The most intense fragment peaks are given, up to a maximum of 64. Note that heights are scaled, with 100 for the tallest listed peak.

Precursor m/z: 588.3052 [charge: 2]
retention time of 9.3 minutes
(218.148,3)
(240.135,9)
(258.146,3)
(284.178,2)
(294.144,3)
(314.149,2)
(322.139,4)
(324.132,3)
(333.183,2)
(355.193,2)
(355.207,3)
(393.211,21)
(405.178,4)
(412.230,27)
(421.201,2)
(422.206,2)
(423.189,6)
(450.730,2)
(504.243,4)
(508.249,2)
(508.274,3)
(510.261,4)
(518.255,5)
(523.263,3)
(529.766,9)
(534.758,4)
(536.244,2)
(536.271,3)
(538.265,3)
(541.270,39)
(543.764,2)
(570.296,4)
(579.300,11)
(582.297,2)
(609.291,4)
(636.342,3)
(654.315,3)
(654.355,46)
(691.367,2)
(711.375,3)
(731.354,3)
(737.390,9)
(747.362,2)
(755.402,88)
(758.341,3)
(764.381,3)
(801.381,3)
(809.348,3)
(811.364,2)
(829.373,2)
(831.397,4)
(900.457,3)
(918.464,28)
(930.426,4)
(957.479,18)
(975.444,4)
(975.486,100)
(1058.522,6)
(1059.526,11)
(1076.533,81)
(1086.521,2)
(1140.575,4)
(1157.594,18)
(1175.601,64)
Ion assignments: y2 = 218.148 | b3-H2O = 240.135 | b3 = 258.146 | int TGY = 322.139 | int EGH = 324.132 | y3 = 355.207 | y4 = 412.230 | int TGYT = 423.189 | y8-H2O²⁺ = 450.730 | b5-H2O = 504.243 | y5-H2O = 523.263 | y10-H2O²⁺ = 529.766 | y5 = 541.270 | parent-H2O²⁺ = 579.300 | y6-H2O = 636.342 | y6 = 654.355 | y7-H2O = 737.390 | y7 = 755.402 | b7 = 764.381 | y8-H2O = 900.457 | y8 = 918.464 | y9-H2O = 957.479 | y9 = 975.486 | y10-H2O = 1058.522 | y10 = 1076.533 | parent = 1175.601
Proposed peptides: {"VTGYTLEGHAK": "99%"}
Mods: none | Monoisotopic mass: 1174.5982 Da | Precursor mass error: -2.0 ppm | Matched intensity: 79% | Neutral mass: 1174.596 Da

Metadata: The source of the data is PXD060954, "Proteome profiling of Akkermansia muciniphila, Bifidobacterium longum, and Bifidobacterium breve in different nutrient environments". Species: Akkermansia muciniphila ATCC BAA-835. Protein digestion was performed with trypsin. The experiment used timsTOF Pro as its mass spectrometer.